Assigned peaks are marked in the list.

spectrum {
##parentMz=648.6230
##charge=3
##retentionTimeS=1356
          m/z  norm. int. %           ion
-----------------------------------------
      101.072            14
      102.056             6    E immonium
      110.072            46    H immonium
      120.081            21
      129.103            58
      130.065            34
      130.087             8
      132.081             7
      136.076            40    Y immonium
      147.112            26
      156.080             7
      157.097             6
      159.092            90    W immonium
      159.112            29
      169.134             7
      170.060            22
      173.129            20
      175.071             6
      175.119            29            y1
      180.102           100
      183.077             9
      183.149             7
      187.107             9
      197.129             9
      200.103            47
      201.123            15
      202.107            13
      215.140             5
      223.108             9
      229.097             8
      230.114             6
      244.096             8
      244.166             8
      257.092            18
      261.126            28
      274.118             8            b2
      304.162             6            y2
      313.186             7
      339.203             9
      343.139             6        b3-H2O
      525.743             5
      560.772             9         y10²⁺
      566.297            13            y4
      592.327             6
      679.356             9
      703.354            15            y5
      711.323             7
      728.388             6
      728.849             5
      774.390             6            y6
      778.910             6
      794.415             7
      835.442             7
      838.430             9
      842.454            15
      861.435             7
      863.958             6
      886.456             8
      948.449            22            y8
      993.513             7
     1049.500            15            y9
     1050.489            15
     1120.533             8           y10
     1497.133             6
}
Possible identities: {"WSSYGNEATSSAHYVER": "very strong"}
Mass error: +1.3 ppm
Bond coverage: 9 of 16
Protein: Roquin-2 (RC3H2, Q9HBD1)
Residues: 951-967
Protein's organism: Homo sapiens
Order taken from the database: W1-S2, S3-E7, Y14-V15

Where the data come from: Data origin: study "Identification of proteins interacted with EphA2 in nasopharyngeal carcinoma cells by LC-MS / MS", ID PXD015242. The biological source of the sample is Homo sapiens. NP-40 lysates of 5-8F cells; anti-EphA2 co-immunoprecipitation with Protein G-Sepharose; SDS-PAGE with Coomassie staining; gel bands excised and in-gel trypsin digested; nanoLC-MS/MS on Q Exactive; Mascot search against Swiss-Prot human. Sample details: strain: 5-8F nasopharyngeal carcinoma cell line; material: cell lysate; health: nasopharyngeal carcinoma; extract: anti-EphA2 co-immunoprecipitate, SDS-PAGE in-gel tryptic digest. The digesting enzyme was trypsin. Peptides were fragmented with HCD and the spectra were recorded on Q Exactive.